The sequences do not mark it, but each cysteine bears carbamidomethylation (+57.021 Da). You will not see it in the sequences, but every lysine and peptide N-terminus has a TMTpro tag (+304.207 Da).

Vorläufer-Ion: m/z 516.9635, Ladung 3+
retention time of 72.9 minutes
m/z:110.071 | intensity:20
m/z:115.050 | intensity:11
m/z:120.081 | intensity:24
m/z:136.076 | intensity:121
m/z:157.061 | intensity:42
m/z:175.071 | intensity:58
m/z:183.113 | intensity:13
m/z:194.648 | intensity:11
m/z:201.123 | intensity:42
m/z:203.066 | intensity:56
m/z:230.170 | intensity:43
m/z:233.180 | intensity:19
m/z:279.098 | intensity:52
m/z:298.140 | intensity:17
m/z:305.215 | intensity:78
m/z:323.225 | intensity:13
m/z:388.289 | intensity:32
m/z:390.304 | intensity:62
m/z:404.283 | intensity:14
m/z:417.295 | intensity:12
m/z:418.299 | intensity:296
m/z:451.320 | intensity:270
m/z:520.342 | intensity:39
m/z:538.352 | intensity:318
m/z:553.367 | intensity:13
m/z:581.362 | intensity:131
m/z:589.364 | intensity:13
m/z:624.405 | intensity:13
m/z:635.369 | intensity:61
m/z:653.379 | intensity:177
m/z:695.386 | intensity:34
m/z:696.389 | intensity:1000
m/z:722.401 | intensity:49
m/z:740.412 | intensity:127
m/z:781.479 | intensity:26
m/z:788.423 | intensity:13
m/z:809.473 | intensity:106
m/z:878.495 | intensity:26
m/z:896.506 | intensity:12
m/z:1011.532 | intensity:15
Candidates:
  IYDLSDSK (0.99)
Calculated monoisotopic mass: 1547.8692 Da
Mass error: -0.4 ppm
Share of listed intensity explained: 90%
Cleavages seen: 7 of 7
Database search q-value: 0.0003
Protein: Testis expressed 2 (Tex2, G3V9L1)
Position in protein: 602-609
Taxon: Rattus norvegicus
Peaks accounted for:
136.076 imm(Y)
175.071 int(SD-CO)
183.113 int(LS-H2O)
201.123 int(LS)
203.066 int(SD)
279.098 int(YD)
305.215 tag ion
390.304 a1
418.299 b1
451.320 y1
520.342 y2-H2O
538.352 y2
553.367 a2
581.362 b2
635.369 y3-H2O
653.379 y3
696.389 b3
722.401 y4-H2O
740.412 y4
781.479 a4
809.473 b4
878.495 b5-H2O
896.506 b5
1011.532 b6

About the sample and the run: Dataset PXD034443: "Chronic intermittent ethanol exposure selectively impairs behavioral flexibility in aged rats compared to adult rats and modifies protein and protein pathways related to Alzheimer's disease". In terms of species, the sample is from Rattus norvegicus. Experimental condition: material: hippocampus; time: young adult (8 weeks old at start); tmt mix: ethanol gavage and water gavage rats; fraction: 4. Protease used: trypsin. The instrument used was Q Exactive HF.